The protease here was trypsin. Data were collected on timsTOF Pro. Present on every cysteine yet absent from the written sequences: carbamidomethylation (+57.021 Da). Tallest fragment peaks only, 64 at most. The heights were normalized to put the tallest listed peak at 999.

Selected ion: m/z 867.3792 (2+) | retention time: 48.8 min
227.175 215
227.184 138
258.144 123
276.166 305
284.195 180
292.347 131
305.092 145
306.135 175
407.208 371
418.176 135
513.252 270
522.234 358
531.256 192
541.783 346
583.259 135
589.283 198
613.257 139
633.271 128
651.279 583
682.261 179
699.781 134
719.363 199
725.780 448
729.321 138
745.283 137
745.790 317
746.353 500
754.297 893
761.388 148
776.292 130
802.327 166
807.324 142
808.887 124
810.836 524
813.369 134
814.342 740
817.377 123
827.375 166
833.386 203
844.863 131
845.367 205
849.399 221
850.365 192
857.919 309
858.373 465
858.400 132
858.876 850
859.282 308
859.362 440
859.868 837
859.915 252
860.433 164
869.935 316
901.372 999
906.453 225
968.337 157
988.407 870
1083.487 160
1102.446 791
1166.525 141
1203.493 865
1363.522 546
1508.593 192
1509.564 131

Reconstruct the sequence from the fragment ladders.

Precursor neutral mass is 1732.744 Da (m/z 867.3792, charge state 2+).

For the y series, read from the C-terminus and start from water plus a proton (19.018):
y2 276.166: +257.148 = possibly E + K, or R + T (order not shown)
y3 407.208: +131.042 = M
y4 522.234: +115.026 = D
y5 651.279: +129.045 = E
y6 814.342: +163.063 = Y
y7 901.372: +87.030 = S
y8 988.407: +87.035 = S
y9 1102.446: +114.039 = N
y10 1203.493: +101.047 = T
y11 1363.522: +160.029 = C(+57.02)
Difference between MH+ and the last y ion: 370.23 = a gap of unknown composition

Beginning at a proton (1.007), read the b ions from the N-terminus:
b2 227.175: +226.168 = a mass that would fit L/I + L/I
b3 284.195: +57.020 = G
b5 531.256: +247.061 = possibly C(+57.02) + S (order not shown)
b7 746.353: +215.097 = possibly N + T, or Q + S (order not shown)
b8 833.386: +87.033 = S
b10 1083.487: +250.101 = possibly S + Y (order not shown)

The complement of y 1363.522 lies 87.04 from b 284.195: S

These singly charged ions give only part of the sequence: <226.168>GSCTNSSYEDM<257.148>.

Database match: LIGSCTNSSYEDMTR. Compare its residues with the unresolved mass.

226.168: LI, 226.168 by calculation
257.148: TR, 257.149 by calculation
Its calculated mass is 1732.740 Da, and the precursor gives 1732.744.

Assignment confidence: near certain, 99%
Identified fragments:
901.372  y7
754.297  y13++
988.407  y8
1203.493  y10
858.876  p-NH3++
1102.446  y9
814.342  y6
651.279  y5
1363.522  y11
810.836  y14++
746.353  b7
858.373  p-H2O++
725.780  y12++
407.208  y3
522.234  y4
745.790  y13-NH3++
276.166  y2
513.252  b5-H2O
227.175  b2
833.386  b8
531.256  b5
284.195  b3
682.261  y11++
802.327  y14-NH3++
1083.487  b10
305.092  int GSC
729.321  b7-NH3
745.283  y13-H2O++
418.176  int IGSC
633.271  y5-H2O
258.144  int IGS